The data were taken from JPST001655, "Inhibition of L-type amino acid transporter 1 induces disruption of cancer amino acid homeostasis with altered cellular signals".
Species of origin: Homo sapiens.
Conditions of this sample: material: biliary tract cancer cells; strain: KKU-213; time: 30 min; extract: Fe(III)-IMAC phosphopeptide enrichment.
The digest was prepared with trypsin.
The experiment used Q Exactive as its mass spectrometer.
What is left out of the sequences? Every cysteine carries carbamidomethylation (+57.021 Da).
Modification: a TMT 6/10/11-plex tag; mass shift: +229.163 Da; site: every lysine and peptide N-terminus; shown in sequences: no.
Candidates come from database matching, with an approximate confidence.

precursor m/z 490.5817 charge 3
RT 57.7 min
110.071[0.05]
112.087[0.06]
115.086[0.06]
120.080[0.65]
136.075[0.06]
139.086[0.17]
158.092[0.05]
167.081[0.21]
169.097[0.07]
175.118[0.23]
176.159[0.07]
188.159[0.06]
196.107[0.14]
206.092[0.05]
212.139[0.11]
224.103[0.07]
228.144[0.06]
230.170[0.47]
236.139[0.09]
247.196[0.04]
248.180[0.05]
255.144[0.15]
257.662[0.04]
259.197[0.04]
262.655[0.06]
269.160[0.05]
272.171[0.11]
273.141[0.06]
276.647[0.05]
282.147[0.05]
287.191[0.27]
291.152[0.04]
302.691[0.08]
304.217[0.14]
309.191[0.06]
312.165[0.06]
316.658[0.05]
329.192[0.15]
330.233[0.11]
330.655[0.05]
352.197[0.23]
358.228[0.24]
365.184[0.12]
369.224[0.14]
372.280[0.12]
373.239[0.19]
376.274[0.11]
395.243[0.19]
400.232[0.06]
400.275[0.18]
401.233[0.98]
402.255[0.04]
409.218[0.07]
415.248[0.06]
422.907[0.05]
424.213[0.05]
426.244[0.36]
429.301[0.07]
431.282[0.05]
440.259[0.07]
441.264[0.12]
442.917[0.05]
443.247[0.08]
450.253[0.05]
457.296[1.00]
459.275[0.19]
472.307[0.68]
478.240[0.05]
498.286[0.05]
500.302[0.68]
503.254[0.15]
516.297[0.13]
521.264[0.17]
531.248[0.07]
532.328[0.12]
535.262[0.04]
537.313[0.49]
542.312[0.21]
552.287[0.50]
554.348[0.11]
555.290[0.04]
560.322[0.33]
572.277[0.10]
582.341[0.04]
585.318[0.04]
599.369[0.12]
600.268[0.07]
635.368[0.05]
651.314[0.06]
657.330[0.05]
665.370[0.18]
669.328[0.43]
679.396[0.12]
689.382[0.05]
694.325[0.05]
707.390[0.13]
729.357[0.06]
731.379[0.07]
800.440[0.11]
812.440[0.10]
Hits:
#1 QTTFLGS[Phospho]PGPR: almost certain, 99%
Theoretical neutral mass: 1468.7278 Da | Mass error: -3.1 ppm | Matched intensity: 32% | Cleavages seen: 8 of 10 | From protein: Oxysterol-binding protein-related protein 5 (OSBPL5, Q9H0X9) | Position in protein: 741-751 | Protein's organism: Homo sapiens | Neutral mass: 1468.723 Da | Order not fixed by the main ion series: L5-S7
Assignments: y1 +R (175.118) | y2 +P (272.171) | y3 +G (329.192) | y4 +P (426.244) | b1 +Q (358.228) | b2 +T (459.275) | b3 +T (560.322) | b4 +F (707.390) | y1-NH3 (158.092) | y2-NH3 (255.144) | y3-NH3 (312.165) | y4-NH3 (409.218) | y6-H3PO4 (552.287) | y6-H3PO4²⁺ (276.647) | y7-H3PO4 (665.370) | y8-H3PO4 (812.440) | b2-H2O (441.264) | b3-H2O (542.312) | b4-H2O (689.382) | a1 (330.233) | a2 (431.282) | a3 (532.328) | a4 (679.396) | immonium R-NH3 (112.087) | immonium F (120.080) | tag ion (230.170)